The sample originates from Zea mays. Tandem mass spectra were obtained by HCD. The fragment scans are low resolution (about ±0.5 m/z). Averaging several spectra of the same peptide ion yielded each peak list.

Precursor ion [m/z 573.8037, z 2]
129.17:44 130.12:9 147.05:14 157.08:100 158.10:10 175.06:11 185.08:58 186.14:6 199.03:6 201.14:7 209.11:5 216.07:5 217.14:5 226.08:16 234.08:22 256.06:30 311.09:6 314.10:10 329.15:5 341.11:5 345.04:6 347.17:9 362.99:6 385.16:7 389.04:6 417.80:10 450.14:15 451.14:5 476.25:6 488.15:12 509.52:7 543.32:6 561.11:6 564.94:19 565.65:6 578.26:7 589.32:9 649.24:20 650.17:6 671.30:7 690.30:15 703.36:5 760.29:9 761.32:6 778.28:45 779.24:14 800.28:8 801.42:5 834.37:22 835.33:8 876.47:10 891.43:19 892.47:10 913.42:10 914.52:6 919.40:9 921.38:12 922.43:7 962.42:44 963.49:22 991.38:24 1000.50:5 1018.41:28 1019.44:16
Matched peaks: 129.17 y1-H2O, 147.05 y1, 157.08 a2, 185.08 b2, 216.07 y2-H2O, 217.14 y2-NH3, 234.08 y2, 256.06 b3, 341.11 a4, 345.04 y3-H2O, 362.99 y3, 450.14 y4, 451.14 y4 isotope, 561.11 y5-NH3, 564.94 parent-H2O^2, 578.26 y5, 649.24 y6, 650.17 y6 isotope, 760.29 y7-H2O, 778.28 y7, 779.24 y7 isotope, 891.43 y8, 892.47 y8 isotope, 913.42 b9, 914.52 b9 isotope, 962.42 y9, 963.49 y9 isotope, 1000.50 b10
Top hit: AIAIEAQSESK, confident
Bond coverage: 9 of 10
Order taken from the database: A1-I2